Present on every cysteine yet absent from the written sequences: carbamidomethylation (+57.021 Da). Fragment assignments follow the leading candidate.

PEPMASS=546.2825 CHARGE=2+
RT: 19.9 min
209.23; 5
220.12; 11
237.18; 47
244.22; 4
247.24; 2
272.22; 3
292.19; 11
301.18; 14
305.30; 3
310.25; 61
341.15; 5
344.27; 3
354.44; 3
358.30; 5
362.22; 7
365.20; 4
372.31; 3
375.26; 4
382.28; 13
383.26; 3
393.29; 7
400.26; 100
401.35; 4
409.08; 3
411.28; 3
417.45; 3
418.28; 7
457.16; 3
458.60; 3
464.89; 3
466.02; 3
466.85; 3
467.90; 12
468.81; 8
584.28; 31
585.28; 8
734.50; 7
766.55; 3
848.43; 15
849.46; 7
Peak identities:
m/z 244.22: y2 +PK
m/z 358.30: y3 +N
m/z 584.28: y5 +PE
m/z 237.18: b2 +VH
m/z 393.29: b3 +R
m/z 734.50: b6 +DPE
m/z 848.43: b7 +N
m/z 220.12: b2-NH3
m/z 375.26: b3-H2O
m/z 209.23: a2
m/z 365.20: a3
m/z 585.28: y5 isotope
m/z 849.46: b7 isotope
Proposed sequence: VHRDPENPK
Probability: 95%
Precursor error: -1.4 ppm; Backbone bonds with an ion: 5 of 8; Protein: Aspartate-semialdehyde dehydrogenase (asd, Q6MQI2); Observed mass: 1090.550 Da

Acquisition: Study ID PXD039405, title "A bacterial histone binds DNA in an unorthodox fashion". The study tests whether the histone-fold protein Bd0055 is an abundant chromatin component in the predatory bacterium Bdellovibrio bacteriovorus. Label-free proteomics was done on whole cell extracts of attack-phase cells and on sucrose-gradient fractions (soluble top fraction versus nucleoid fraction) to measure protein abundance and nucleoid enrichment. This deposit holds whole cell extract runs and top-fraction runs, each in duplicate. Sample conditions: organism: Bdellovibrio bacteriovorus; material: cells; extract: sucrose gradient top fraction (soluble cytosolic proteins); method: LTQ Orbitrap Velos, CID, 120 min stepped gradient. Protein digestion was performed with trypsin. Method used for fragmentation: CID. MS2 resolution: low (0.5 m/z tolerance).